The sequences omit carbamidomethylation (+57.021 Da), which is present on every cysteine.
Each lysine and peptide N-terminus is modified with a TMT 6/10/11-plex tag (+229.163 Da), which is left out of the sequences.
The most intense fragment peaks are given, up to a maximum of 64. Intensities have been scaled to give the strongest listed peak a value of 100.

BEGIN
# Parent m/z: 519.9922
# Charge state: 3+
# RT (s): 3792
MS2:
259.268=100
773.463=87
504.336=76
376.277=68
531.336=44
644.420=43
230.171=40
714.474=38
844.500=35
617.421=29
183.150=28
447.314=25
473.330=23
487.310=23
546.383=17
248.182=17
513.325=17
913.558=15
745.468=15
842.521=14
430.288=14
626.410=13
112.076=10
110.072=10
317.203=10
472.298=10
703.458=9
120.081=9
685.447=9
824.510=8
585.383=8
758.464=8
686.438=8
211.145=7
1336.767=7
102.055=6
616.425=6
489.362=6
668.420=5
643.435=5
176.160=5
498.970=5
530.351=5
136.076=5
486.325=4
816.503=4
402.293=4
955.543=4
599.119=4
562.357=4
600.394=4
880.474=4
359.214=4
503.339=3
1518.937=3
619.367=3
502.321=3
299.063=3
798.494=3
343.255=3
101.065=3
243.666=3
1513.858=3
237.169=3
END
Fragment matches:
| m/z | ion |
|---|---|
| 102.06 | immonium E |
| 183.15 | int(PI-CO) |
| 211.15 | int(PI) |
| 230.17 | cleaved tag |
| 317.20 | b1 |
| 376.28 | y1 |
| 402.29 | a2 |
| 430.29 | b2 |
| 486.33 | y2-H2O |
| 487.31 | y2-NH3 |
| 503.34 | a3 |
| 504.34 | y2 |
| 513.33 | b3-H2O |
| 531.34 | b3 |
| 600.39 | y3-NH3 |
| 616.43 | a4 |
| 617.42 | y3 |
| 626.41 | b4-H2O |
| 644.42 | b4 |
| 714.47 | y4 |
| 745.47 | a5 |
| 773.46 | b5 |
| 816.50 | a6 |
| 844.50 | b6 |
Likeliest peptide: SITLEAPIQK (almost certain)
Modified residues: only the fixed ones
Calculated mass: 1556.9543 Da
Intensity explained: 61%
Bonds covered: 9 of 9
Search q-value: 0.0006
Protein match: Uncharacterized protein YndB (yndB, O31806)
Protein positions: 15-24
Measured neutral mass: 1556.955 Da

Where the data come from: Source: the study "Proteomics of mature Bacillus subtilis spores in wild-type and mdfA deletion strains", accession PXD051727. Sampled organism(s): Bacillus subtilis PY79. The sample: strain: PY79; material: mature spores; extract: high pH reversed-phase peptide fraction; fraction: 5. For digestion, trypsin was used. Which instrument? Orbitrap Fusion.